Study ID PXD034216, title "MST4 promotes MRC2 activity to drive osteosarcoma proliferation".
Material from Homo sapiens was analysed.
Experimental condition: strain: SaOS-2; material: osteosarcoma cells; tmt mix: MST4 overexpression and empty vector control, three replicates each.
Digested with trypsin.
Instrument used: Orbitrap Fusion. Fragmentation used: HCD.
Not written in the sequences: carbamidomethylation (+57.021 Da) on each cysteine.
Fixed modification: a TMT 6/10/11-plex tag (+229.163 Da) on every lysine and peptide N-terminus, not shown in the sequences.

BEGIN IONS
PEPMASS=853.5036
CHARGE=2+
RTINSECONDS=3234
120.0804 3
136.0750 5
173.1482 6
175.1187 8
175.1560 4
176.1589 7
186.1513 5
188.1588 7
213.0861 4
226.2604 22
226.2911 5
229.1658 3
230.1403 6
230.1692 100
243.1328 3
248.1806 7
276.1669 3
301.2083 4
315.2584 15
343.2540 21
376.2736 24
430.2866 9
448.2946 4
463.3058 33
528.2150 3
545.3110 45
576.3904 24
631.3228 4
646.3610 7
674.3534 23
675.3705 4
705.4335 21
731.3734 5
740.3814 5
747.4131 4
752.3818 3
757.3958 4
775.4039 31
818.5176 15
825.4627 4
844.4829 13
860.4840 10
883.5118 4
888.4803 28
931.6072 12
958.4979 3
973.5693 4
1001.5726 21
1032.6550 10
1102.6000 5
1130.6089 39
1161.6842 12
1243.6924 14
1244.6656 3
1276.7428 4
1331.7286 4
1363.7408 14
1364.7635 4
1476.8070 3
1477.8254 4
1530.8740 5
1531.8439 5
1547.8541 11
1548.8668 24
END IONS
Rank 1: LSDETLLEISK 99%
Elemental formula: C70[13C]8H134N14[15N]2O25 | Mass error: +0.7 ppm | Matched intensity: 71% | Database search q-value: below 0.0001 | Source protein: Hexokinase-2 (HK2, P52789) | Species: Homo sapiens | Measured neutral mass: 1704.993 Da | Order taken from the database: none
Peak assignments: 230.1692 = cleaved tag; 243.1328 = LE internal; 315.2584 = a1+; 343.2540 = b1+; 376.2736 = y1+; 430.2866 = b2+; 463.3058 = y2+; 545.3110 = b3+; 576.3904 = y3+; 646.3610 = a4+; 674.3534 = b4+; 705.4335 = y4+; 757.3958 = b5-H2O+; 775.4039 = b5+; 818.5176 = y5+; 844.4829 = precursor-H2O++; 888.4803 = b6+; 931.6072 = y6+; 973.5693 = a7+; 1001.5726 = b7+; 1032.6550 = y7+; 1130.6089 = b8+; 1161.6842 = y8+; 1243.6924 = b9+; 1363.7408 = y10+